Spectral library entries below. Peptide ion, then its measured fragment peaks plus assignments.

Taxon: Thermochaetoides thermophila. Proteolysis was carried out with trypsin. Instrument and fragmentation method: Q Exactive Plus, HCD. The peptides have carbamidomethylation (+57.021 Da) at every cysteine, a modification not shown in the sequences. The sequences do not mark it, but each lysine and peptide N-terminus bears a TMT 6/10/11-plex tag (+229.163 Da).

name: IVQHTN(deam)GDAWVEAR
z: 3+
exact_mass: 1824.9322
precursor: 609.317
mz	I(rel)	ion
570.38	100	b3
110.07	66	H immonium
1018.46	52	y9
903.43	49	y8
731.38	43	y6
603.31	40	precursor-18(3+)
1119.50	35	y10
246.16	34	y2
442.32	30	b2
548.28	25	b8(2+)
230.17	24	tag ion
376.27	23
248.18	21
354.22	19	b4(2+)
660.35	18	y5
175.12	18	y1
404.75	17	b5(2+)
343.25	14	b1
583.80	14	b9(2+)
539.28	14	b8-18(2+)
474.27	14	y4
462.26	13	b6(2+)
453.26	13	b6-18(2+)
546.38	12
381.74	12
707.44	12	b4
846.41	11	y7
542.38	10	a3
756.52	9
574.80	9	b9-18(2+)
774.88	8
475.34	8
159.09	8	W immonium
375.20	8	y3
459.35	7
597.64	7
1030.52	7
315.26	7	a1
447.31	6
340.23	6
173.46	6
1101.50	6	y10-18
679.44	6	a4
662.85	6
173.47	6
390.75	5
619.78	5	y11-18(2+)
463.31	5
395.74	5	b5-18(2+)
513.33	5
417.26	5
676.84	5	b10(2+)
584.37	5
831.43	5
490.77	5	b7(2+)
597.31	4
569.38	4
199.11	4
653.84	4
355.07	4
327.71	4
1129.59	4
1001.44	4
212.10	4
1000.45	4	y9-18
158.09	4	y1-17
628.78	3	y11(2+)
856.36	3
667.84	3	b10-18(2+)
726.38	3	b11(2+)
331.71	3
576.36	3
257.17	3
382.73	3
697.45	3
860.43	3
859.43	3
473.33	3
183.15	3
229.13	3	y2-17
765.88	3
658.27	3
239.11	3	int HT
1256.57	3	y11
822.45	3
834.95	3
350.22	3
781.90	3	b12-18(2+)
440.25	3
826.41	3
363.23	3
136.07	3
630.34	3
659.47	3
1062.57	2
1061.57	2
299.06	2
763.41	2
120.08	2
477.32	2
Estimated probability: 0.99